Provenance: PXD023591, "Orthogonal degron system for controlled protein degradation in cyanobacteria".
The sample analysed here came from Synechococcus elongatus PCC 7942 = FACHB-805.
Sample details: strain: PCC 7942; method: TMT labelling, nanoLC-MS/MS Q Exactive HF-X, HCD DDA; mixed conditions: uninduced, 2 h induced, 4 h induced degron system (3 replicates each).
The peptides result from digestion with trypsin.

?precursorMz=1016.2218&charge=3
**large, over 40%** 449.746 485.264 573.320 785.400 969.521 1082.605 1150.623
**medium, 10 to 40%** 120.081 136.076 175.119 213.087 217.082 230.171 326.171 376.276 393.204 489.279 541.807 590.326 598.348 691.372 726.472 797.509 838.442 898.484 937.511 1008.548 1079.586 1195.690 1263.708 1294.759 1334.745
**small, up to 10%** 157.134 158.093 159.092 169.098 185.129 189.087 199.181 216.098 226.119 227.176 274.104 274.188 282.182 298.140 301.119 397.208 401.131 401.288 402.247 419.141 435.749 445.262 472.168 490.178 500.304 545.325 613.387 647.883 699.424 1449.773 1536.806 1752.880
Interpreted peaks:
ion	m/z
y1 +R	175.119
y2 +V	274.188
y3 +Q	402.247
y4 +S	489.279
y5 +T	590.326
y6 +T	691.372
y7 +F	838.442
y8 +V	937.511
y9 +A	1008.548
y10 +A	1079.586
y11 +A	1150.623
y12 +I	1263.708
y13 +A	1334.745
y14 +D	1449.773
y15 +S	1536.806
y17 +SE	1752.880
b3 +[+229.1629]-ASG	445.262
b4 +Q	573.320
b6 +PD	785.400
b7 +L	898.484
b8 +A	969.521
b9 +L	1082.605
b10 +I	1195.690
b11 +V	1294.759
y1-NH3	158.093
a4	545.325
int LA-CO	157.134
int LA	185.129
int TS	189.087
int LI-CO	199.181
int PD	213.087
int SQ	216.098
int SE	217.082
int QP	226.119
int LI	227.176
int SDA	274.104
int PDL	326.171
int PDLA	397.208
int SESD	419.141
imm(F)	120.081
whole tag	230.171
Best candidate: [+229.1629]-ASGQPDLALIVSESDAIAAAVFTTSQVR (almost certain, 99%)
Modified residues: a TMT 6/10/11-plex tag on the N-terminus
Formula: C130[13C]4H221N34[15N]O45
Calculated mass: 3045.6185 Da
Matched intensity: 66%
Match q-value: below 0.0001
Precursor neutral mass: 3045.644 Da
Order taken from the database: A1-G3, P5-D6, S12-E13